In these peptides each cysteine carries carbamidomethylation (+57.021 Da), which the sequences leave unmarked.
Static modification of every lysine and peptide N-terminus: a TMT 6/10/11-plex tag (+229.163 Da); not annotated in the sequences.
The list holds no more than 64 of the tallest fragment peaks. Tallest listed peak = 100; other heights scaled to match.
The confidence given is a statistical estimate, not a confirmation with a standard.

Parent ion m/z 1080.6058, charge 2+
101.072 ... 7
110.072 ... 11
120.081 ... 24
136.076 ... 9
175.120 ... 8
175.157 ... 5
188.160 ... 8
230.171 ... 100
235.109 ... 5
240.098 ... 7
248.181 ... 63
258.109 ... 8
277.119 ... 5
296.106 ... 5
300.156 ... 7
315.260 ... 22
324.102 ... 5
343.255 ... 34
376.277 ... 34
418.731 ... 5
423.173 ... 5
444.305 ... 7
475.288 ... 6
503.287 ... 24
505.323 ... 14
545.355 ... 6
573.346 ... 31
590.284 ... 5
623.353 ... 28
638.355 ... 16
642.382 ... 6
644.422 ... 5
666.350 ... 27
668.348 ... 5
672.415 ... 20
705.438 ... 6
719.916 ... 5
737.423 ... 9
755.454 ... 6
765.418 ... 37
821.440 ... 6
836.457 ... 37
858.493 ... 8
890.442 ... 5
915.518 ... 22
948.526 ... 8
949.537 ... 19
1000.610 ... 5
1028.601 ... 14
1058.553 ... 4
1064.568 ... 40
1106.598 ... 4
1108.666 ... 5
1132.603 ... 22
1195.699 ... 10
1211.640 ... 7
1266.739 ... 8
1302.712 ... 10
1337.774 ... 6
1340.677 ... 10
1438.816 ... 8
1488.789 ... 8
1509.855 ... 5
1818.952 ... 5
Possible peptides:
1. ITEVWGIPSPIDTVFTR, high, 99%
Chemical formula: C98[13C]4H159N22[15N]O28; Precursor mass error: +6.5 ppm; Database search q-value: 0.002; Neutral mass: 2159.197 Da
Peak identities:
101.072 ... 7 "?"
110.072 ... 11 "?"
120.081 ... 24 "Imm-F"
136.076 ... 9 "?"
175.120 ... 8 "y1"
175.157 ... 5 "?"
188.160 ... 8 "?"
230.171 ... 100 "whole tag"
235.109 ... 5 "?"
240.098 ... 7 "?"
248.181 ... 63 "?"
258.109 ... 8 "?"
277.119 ... 5 "?"
296.106 ... 5 "?"
300.156 ... 7 "?"
315.260 ... 22 "a1"
324.102 ... 5 "?"
343.255 ... 34 "b1"
376.277 ... 34 "?"
418.731 ... 5 "?"
423.173 ... 5 "?"
444.305 ... 7 "b2"
475.288 ... 6 "?"
503.287 ... 24 "?"
505.323 ... 14 "?"
545.355 ... 6 "a3"
573.346 ... 31 "b3"
590.284 ... 5 "?"
623.353 ... 28 "y5"
638.355 ... 16 "?"
642.382 ... 6 "?"
644.422 ... 5 "a4"
666.350 ... 27 "?"
668.348 ... 5 "?"
672.415 ... 20 "b4"
705.438 ... 6 "?"
719.916 ... 5 "?"
737.423 ... 9 "?"
755.454 ... 6 "?"
765.418 ... 37 "?"
821.440 ... 6 "?"
836.457 ... 37 "?"
858.493 ... 8 "b5"
890.442 ... 5 "?"
915.518 ... 22 "b6"
948.526 ... 8 "y8"
949.537 ... 19 "?"
1000.610 ... 5 "a7"
1028.601 ... 14 "b7"
1058.553 ... 4 "?"
1064.568 ... 40 "?"
1106.598 ... 4 "?"
1108.666 ... 5 "?"
1132.603 ... 22 "y10"
1195.699 ... 10 "?"
1211.640 ... 7 "?"
1266.739 ... 8 "?"
1302.712 ... 10 "y12"
1337.774 ... 6 "?"
1340.677 ... 10 "?"
1438.816 ... 8 "?"
1488.789 ... 8 "y13"
1509.855 ... 5 "?"
1818.952 ... 5 "?"

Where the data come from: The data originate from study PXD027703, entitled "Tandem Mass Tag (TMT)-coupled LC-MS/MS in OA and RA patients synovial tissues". This one is from Homo sapiens. The sample: run type: fraction series; material: synovial tissue; mixed groups: rheumatoid arthritis pools and osteoarthritis pools; extract: high pH reversed-phase peptide fraction. The sample was digested using trypsin. The fragmentation method was HCD, and the measurements were made on Q Exactive.